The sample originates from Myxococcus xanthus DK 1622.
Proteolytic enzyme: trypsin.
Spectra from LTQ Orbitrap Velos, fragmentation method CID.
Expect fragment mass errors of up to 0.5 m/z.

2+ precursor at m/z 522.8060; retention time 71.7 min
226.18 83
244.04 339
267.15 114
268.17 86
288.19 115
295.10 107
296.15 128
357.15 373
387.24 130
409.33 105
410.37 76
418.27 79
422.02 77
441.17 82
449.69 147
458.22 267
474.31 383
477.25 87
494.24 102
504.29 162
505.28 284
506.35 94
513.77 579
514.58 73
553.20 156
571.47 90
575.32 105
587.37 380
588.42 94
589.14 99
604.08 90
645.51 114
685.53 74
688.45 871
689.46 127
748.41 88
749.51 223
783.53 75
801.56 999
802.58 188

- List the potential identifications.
  NELTLSVLR (confidence 99%)

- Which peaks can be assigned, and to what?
  801.56	y7+
688.45	y6+
513.77	prec-H2O++
474.31	y4+
587.37	y5+
357.15	b3+
244.04	b2+
458.22	b4+
802.58	y7+ 13C
553.20	b5-H2O+
387.24	y3+
689.46	y6+ 13C
288.19	y2+
588.42	y5+ 13C
441.17	b4-NH3+
783.53	y7-H2O+

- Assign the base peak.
  Assignment for m/z 801.56: y7+, i.e. the last 7 residues (LTLSVLR), charge 1+.

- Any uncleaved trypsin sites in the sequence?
  The peptide contains none.